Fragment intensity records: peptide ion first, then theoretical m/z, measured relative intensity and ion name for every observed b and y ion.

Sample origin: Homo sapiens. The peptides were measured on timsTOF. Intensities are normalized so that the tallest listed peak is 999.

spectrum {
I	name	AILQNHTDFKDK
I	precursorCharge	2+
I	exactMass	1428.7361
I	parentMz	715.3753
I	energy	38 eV
m/z I(rel) annotation
262.140 999 y2
390.235 930 y3
426.271 723 b4
537.303 508 y4
652.330 568 y5
677.373 551 b6
753.378 491 y6
778.421 293 b7
890.437 525 y7
893.448 766 b8
1004.480 465 y8
1040.516 542 b9
1132.538 319 y9
1168.611 379 b10
1245.622 207 y10
}

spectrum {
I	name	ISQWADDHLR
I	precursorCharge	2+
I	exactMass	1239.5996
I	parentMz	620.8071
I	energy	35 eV
m/z I(rel) annotation
425.262 581 y3
515.261 999 b4
655.316 404 y5
726.353 581 y6
912.432 479 y7
1040.491 308 y8
1127.523 383 y9
}

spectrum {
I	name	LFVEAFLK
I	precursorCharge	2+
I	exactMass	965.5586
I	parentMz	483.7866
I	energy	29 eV
m/z I(rel) annotation
407.265 999 y3
478.302 188 y4
607.345 342 y5
706.413 468 y6
853.482 57 y7
}